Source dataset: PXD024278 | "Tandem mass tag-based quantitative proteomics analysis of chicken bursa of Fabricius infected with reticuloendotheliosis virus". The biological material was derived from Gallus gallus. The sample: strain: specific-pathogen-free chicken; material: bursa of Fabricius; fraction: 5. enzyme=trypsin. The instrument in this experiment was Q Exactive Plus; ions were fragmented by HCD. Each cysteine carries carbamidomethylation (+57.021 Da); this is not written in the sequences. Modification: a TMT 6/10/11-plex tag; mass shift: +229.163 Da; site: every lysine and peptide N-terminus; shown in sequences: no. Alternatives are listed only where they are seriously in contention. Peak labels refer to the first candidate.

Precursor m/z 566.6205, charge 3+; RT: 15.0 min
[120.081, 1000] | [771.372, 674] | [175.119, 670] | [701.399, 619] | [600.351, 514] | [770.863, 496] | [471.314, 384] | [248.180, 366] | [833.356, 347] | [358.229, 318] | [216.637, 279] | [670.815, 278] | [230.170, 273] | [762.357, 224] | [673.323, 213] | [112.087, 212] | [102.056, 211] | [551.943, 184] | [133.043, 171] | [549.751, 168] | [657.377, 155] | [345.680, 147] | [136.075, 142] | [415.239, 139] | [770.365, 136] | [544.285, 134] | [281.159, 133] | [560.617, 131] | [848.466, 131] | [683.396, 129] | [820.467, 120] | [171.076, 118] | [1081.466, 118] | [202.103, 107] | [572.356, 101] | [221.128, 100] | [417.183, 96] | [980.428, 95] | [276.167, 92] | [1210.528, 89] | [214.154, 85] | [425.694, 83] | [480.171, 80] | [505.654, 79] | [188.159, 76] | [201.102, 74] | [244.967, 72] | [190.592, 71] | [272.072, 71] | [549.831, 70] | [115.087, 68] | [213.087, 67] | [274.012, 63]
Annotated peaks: 175.119 is y_1, 216.637 is y_3 2+, 281.159 is y_4 2+, 345.680 is y_5 2+, 425.694 is y_6 2+, 549.751 is y_8 2+, 670.815 is y_10 2+, 358.229 is b_1, 471.314 is b_2, 600.351 is b_3, 701.399 is b_4, 848.466 is b_5, 415.239 is y_3-NH3, 544.285 is y_4-NH3, 673.323 is y_5-NH3, 833.356 is y_6-NH3, 417.183 is y_6-NH3 2+, 980.428 is y_7-NH3, 1081.466 is y_8-NH3, 1210.528 is y_9-NH3, 683.396 is b_4-H2O, 572.356 is a_3, 560.617 is prec-H2O 3+, 102.056 is E immonium, 112.087 is R-NH3 immonium, 120.081 is F immonium, 133.043 is C(cam) immonium, 230.170 is intact tag
Peptide: QLETFCEETRR, probability 0.99
PTMs: only the fixed ones
Chemical formula: C68[13C]4H117N20[15N]O24S
Mass error: -0.5 ppm
Intensity explained: 65%
Cleavages seen: 9 of 10
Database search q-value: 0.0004
From protein: Leucine--tRNA ligase, cytoplasmic (LARS, A0A8V0Z3U7)
Position in protein: 591-601
Measured neutral mass: 1696.840 Da
Order not fixed by the main ion series: T9-R10